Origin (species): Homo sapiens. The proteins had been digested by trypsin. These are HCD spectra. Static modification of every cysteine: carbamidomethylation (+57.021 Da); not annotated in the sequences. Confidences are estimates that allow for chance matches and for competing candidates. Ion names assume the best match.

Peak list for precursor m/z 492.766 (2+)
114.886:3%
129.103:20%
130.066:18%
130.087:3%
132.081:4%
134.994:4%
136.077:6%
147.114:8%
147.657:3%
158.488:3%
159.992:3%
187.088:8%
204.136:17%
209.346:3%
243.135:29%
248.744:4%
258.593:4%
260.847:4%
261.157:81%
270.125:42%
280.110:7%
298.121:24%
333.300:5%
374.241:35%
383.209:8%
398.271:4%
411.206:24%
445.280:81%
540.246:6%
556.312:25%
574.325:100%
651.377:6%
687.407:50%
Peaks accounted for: y1-H2O = 129.103 | y1-NH3 = 130.087 | y1 = 147.114 | y2 = 204.136 | int LE = 243.135 | y3 = 261.157 | a2 = 270.125 | b2-H2O = 280.110 | b2 = 298.121 | y4 = 374.241 | a3 = 383.209 | b3 = 411.206 | y5 = 445.280 | b4 = 540.246 | y6-H2O = 556.312 | y6 = 574.325 | y7 = 687.407
Top hit: (-17.03)-QWLEALGGK (high)
Elemental formula: C46H69N11O13
Backbone bonds with an ion: 7 of 8
Protein: Rho GTPase-activating protein 10 (ARHGAP10, A1A4S6)
Position in protein: 362-370
Taxon: Homo sapiens
Observed mass: 983.517 Da